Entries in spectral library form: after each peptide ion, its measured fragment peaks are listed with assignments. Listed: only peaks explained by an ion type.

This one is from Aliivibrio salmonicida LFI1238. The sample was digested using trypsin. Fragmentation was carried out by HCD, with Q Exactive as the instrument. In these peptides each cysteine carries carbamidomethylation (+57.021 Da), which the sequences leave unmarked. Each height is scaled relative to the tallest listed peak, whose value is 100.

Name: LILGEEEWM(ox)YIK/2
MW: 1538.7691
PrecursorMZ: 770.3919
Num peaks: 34
129.102 9 y_1-H2O
130.086 8 y_1-NH3
136.076 6 Y immonium
143.118 20 internal LG-CO
147.113 16 y_1
159.076 2 internal GE-CO
159.091 3 W immonium
171.113 10 internal LG
187.071 7 internal GE
199.180 100 a_2
227.175 52 b_2
241.082 3 internal EE-H2O
259.092 4 internal EE
260.197 5 y_2
284.197 11 internal ILG
300.155 7 internal LGE
316.113 3 internal GEE
334.122 2 internal WM(ox)
413.239 2 internal ILGE
423.260 6 y_3
429.197 2 internal LGEE
445.154 3 internal GEEE
506.297 4 y_4-CH4SO
570.295 4 y_4
692.376 5 y_5-CH4SO
756.373 5 y_5
821.417 2 y_6-CH4SO
885.416 4 y_6
950.460 4 y_7-CH4SO
1014.459 4 y_7
1136.526 8 y_9-CH4SO
1200.524 9 y_9
1249.609 6 y_10-CH4SO
1313.602 5 y_10
Confidence: high

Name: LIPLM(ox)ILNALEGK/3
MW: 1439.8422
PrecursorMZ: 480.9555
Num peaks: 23
102.055 13 E immonium
104.053 3 M immonium
129.102 40 y_1-H2O
130.086 25 y_1-NH3
147.113 27 y_1
187.107 4 y_2-NH3
199.181 100 a_2
204.134 28 y_2
227.175 27 b_2
299.171 8 internal LNA
315.166 18 y_3-H2O
333.177 11 y_3
358.179 44 internal PLM(ox)
374.210 4 internal LM(ox)I
446.260 9 y_4
471.263 22 internal IPLM(ox)
517.297 8 y_5
584.347 8 b_5
607.842 4 y_11++
631.340 19 y_6
744.424 8 y_7
857.509 3 y_8
940.540 3 y_9-CH4SO
Confidence: high

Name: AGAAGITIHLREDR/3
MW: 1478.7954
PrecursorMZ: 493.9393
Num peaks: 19
110.072 28 H immonium
112.087 9 R-NH3 immonium
129.066 65 b_2
158.092 12 y_1-NH3
175.119 100 y_1
200.103 56 b_3
257.124 6 internal GAAG
290.146 26 y_2
413.221 10 y_6++
469.762 10 y_7++
520.286 41 y_8++
576.827 15 y_9++
596.827 7 y_10-NH3++
605.339 88 y_10++
632.346 6 y_11-NH3++
640.857 55 y_11++
676.377 12 y_12++
704.885 16 y_13++
808.406 7 y_6-NH3
Confidence: high